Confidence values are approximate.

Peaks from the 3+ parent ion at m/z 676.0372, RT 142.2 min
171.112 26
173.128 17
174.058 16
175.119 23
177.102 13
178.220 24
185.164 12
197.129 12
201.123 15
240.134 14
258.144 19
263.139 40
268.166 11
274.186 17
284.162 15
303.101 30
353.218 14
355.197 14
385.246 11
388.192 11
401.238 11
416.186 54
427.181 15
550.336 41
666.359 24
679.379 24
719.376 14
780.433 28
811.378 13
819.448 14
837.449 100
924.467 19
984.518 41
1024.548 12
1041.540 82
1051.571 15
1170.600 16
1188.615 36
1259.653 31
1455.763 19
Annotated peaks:
* 175.119 = y(1) +R
* 274.186 = y(2) +V
* 550.336 = y(4) +YL
* 679.379 = y(5) +E
* 780.433 = y(6) +T
* 837.449 = y(7) +G
* 984.518 = y(8) +F
* 1041.540 = y(9) +G
* 1188.615 = y(10) +F
* 1259.653 = y(11) +A
* 1455.763 = y(13) +PV
* 171.112 = b(2) +AV
* 258.144 = b(3) +S
* 819.448 = y(7)-H2O
* 1170.600 = y(10)-H2O
* 719.376 = y(13)-H2O^2
* 240.134 = b(3)-H2O
* 353.218 = b(4)-H2O
* 173.128 = internal-SL-CO
* 197.129 = internal-PV
* 201.123 = internal-SL
* 268.166 = internal-PVA
* 284.162 = internal-SPV
* 355.197 = internal-SPVA
* 401.238 = internal-SLLS
Interpretation: AVSLLSPVAFGFGTEYLVR
Reliability: near certain, 99%
Mods: none; Elemental formula: C96H148N22O26; Theoretical neutral mass: 2025.0935 Da; Precursor error: -1.8 ppm; Measured neutral mass: 2025.090 Da

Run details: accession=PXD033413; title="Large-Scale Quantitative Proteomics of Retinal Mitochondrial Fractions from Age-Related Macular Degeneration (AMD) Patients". Material from Homo sapiens was analysed. Experimental condition: material: retinal pigment epithelium, organelle-enriched fraction; clinical group: early AMD (Minnesota Grading System stage 2). The peptides result from digestion with trypsin. Instrument: Orbitrap Fusion Lumos.